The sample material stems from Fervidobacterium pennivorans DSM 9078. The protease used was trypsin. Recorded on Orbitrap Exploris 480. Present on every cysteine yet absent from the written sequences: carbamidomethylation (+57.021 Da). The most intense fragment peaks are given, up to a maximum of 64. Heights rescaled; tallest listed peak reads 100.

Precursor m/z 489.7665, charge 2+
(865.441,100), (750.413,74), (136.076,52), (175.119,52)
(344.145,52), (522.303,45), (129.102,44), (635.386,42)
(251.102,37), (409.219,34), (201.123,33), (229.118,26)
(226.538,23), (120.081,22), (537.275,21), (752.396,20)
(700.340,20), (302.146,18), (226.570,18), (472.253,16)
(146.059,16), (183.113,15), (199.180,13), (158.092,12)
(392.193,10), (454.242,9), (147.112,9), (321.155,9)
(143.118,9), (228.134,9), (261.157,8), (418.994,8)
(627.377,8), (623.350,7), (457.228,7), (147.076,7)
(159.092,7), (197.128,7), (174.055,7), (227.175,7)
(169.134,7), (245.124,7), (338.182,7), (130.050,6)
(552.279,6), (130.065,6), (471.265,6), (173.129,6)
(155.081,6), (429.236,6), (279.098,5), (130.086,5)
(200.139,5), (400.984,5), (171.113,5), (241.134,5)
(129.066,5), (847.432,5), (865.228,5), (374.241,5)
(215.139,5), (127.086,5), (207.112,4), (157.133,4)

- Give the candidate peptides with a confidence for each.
  IDDLIAYR, firm, 99%

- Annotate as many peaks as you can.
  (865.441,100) [y7], (750.413,74) [y6], (136.076,52) [imm. Y], (175.119,52) [y1]
(344.145,52) [b3], (522.303,45) [y4], (129.102,44) [none], (635.386,42) [y5]
(251.102,37) [none], (409.219,34) [y3], (201.123,33) [a2], (229.118,26) [b2]
(226.538,23) [none], (120.081,22) [none], (537.275,21) [none], (752.396,20) [none]
(700.340,20) [none], (302.146,18) [none], (226.570,18) [none], (472.253,16) [none]
(146.059,16) [none], (183.113,15) [none], (199.180,13) [internal-LI-CO], (158.092,12) [y1-NH3]
(392.193,10) [y3-NH3], (454.242,9) [none], (147.112,9) [none], (321.155,9) [y2-NH3]
(143.118,9) [none], (228.134,9) [none], (261.157,8) [none], (418.994,8) [none]
(627.377,8) [none], (623.350,7) [none], (457.228,7) [b4], (147.076,7) [none]
(159.092,7) [none], (197.128,7) [none], (174.055,7) [none], (227.175,7) [internal-LI]
(169.134,7) [none], (245.124,7) [none], (338.182,7) [y2], (130.050,6) [none]
(552.279,6) [none], (130.065,6) [none], (471.265,6) [none], (173.129,6) [none]
(155.081,6) [none], (429.236,6) [a4], (279.098,5) [none], (130.086,5) [none]
(200.139,5) [none], (400.984,5) [none], (171.113,5) [none], (241.134,5) [none]
(129.066,5) [none], (847.432,5) [y7-H2O], (865.228,5) [none], (374.241,5) [none]
(215.139,5) [none], (127.086,5) [none], (207.112,4) [none], (157.133,4) [none]

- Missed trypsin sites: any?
  Zero missed sites.

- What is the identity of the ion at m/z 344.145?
  m/z 344.145 is labelled b3, which refers to the first 3 residues (IDD), charge 1+.

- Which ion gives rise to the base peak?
  That peak, m/z 865.441, is y7: the last 7 residues (DDLIAYR), charge 1+.

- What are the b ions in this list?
  b2, b3 and b4.